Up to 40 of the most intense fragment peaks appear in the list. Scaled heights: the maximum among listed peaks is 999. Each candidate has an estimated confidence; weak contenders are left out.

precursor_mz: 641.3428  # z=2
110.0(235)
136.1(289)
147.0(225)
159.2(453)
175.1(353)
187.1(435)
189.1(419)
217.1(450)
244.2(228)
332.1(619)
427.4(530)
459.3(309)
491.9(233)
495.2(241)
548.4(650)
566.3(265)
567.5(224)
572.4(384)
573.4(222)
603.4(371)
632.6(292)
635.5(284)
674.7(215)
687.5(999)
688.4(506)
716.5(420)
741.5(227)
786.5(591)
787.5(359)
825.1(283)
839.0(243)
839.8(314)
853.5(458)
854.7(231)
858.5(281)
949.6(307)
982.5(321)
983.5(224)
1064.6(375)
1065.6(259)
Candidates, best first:
1. SVLEHIDEIAR (secure, 99%)
Chemical formula: C55H92N16O19
Calculated monoisotopic mass: 1280.6725 Da
Mass error: -1.1 ppm
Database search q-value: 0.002
Protein: Serine-rich adhesin platelets domain-containing (TGME49_310970, S8EYB9)
Organism: Toxoplasma gondii
Neutral mass: 1280.671 Da
Assignments:
110.0(235) [imm. H]
136.1(289) [?]
147.0(225) [?]
159.2(453) [a(2)]
175.1(353) [y(1)]
187.1(435) [b(2)]
189.1(419) [?]
217.1(450) [?]
244.2(228) [?]
332.1(619) [?]
427.4(530) [y(7)^2]
459.3(309) [?]
491.9(233) [y(8)^2]
495.2(241) [?]
548.4(650) [y(9)^2]
566.3(265) [b(5)]
567.5(224) [?]
572.4(384) [?]
573.4(222) [?]
603.4(371) [y(5)]
632.6(292) [parent-H2O^2]
635.5(284) [?]
674.7(215) [?]
687.5(999) [?]
688.4(506) [?]
716.5(420) [y(6)]
741.5(227) [?]
786.5(591) [?]
787.5(359) [?]
825.1(283) [?]
839.0(243) [?]
839.8(314) [?]
853.5(458) [y(7)]
854.7(231) [y(7)+i]
858.5(281) [?]
949.6(307) [?]
982.5(321) [y(8)]
983.5(224) [y(8)+i]
1064.6(375) [?]
1065.6(259) [?]

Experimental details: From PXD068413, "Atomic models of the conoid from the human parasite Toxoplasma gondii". Organism of origin: Toxoplasma gondii. Digestion of the proteins employed trypsin. The spectra were recorded on Orbitrap Eclipse. Fragment tolerance: 0.5 m/z.